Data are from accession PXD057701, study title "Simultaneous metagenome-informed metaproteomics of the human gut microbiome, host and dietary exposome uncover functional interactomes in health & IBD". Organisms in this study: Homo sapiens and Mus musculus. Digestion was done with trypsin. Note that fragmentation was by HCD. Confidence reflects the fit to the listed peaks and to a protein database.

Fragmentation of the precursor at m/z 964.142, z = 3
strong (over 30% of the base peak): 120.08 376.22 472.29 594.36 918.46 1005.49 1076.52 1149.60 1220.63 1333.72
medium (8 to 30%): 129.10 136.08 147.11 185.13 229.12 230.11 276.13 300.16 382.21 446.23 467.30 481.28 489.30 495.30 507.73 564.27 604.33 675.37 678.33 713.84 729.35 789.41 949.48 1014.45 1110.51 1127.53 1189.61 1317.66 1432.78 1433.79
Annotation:
ion	m/z
y1 +K	147.11
y3 +TQ	376.22
y4 +I	489.30
y5 +D	604.33
y6 +A	675.37
y7 +N	789.41
y8 +E	918.46
y9 +S	1005.49
y10 +A	1076.52
y11 +L	1189.61
y13 +GA	1317.66
b2 +LA	185.13
b7	729.35
b10 +NNG	1014.45
b11 +L	1127.53
y1-H2O	129.10
b11-NH3	1110.51
internal ID	229.12
internal TQ	230.11
internal AFG	276.13
internal IDA	300.16
immonium F	120.08
Rank 1: LATDEAQNNGLIDAFGALASENADITQK, probability 99%
Modified residues: none
Elemental formula: C122H196N34O47
Calculated mass: 2889.3992 Da
Intensity explained: 62%
Backbone bonds with an ion: 15 of 27
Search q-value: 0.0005
Protein match: Calcium-activated chloride channel regulator 4A (Clca4a, Q6Q473)
Location: 460-487
Neutral mass: 2889.404 Da
Probably co-isolated: LPNGLVIASLENYAPLSR [z=2] - b4 382.21, y4 472.29, b5 495.30, b6 594.36, y10 1149.60, y11 1220.63, y12 1333.72, y13 1432.78